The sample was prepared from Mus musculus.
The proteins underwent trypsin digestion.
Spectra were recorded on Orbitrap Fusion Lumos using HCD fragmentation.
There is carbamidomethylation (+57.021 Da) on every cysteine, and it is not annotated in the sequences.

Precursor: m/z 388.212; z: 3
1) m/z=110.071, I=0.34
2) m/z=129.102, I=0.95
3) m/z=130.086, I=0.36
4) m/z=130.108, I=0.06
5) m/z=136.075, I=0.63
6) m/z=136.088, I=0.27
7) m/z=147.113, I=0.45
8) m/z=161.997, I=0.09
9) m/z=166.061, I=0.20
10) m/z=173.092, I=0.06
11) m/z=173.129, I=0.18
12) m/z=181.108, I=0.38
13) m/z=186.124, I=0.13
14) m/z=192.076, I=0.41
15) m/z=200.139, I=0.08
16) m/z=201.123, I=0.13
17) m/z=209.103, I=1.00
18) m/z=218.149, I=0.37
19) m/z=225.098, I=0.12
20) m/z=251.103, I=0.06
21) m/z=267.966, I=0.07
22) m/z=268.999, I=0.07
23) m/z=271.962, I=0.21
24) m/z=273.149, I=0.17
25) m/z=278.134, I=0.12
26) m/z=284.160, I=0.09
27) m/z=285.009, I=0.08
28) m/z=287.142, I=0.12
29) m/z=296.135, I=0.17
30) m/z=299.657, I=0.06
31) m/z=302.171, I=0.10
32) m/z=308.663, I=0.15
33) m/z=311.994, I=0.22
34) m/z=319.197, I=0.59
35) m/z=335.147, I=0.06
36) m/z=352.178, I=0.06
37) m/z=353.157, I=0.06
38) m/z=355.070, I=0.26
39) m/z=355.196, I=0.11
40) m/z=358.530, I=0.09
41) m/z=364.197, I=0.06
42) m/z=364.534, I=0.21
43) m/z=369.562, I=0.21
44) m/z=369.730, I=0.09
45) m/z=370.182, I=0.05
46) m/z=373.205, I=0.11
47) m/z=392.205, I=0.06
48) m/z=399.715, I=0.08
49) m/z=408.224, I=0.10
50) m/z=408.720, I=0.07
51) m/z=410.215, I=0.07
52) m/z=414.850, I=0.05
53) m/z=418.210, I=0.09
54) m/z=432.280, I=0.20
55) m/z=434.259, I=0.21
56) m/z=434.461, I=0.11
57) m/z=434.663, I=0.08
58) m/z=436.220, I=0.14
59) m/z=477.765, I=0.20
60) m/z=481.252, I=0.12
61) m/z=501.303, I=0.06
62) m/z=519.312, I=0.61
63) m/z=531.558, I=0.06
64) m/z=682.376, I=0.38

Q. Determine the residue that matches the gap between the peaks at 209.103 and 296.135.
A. It works out to 87.032, which fits serine (S) (residue mass 87.032).

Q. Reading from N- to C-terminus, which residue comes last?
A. Lysine [K].

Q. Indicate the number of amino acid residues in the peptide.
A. Length: 11 residues.

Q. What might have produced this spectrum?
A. AHSGKYSITAK
Est. probability: 0.99

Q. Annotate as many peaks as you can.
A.
| m/z | ion |
|---|---|
| 209.10 | b_2 |
| 129.10 | y_1-H2O |
| 136.08 | Imm-Y |
| 519.31 | y_5 |
| 319.20 | y_3 |
| 147.11 | y_1 |
| 682.38 | y_6 |
| 181.11 | a_2 |
| 218.15 | y_2 |
| 130.09 | y_1-NH3 |
| 110.07 | Imm-H |
| 364.53 | y_10+++ |
| 477.77 | y_9++ |
| 432.28 | y_4 |
| 296.14 | b_3 |
| 436.22 | internal-SGKY |
| 201.12 | y_2-NH3 |
| 186.12 | internal-GK |
| 225.10 | internal-HS |
| 481.25 | b_5 |
| 373.21 | internal-SITA |
| 302.17 | y_3-NH3 |
| 200.14 | y_2-H2O |
| 410.22 | internal-HSGK |
| 173.09 | internal-TA |
| 335.15 | b_4-H2O |
| 501.30 | y_5-H2O |
| 353.16 | b_4 |
| 251.10 | internal-YS |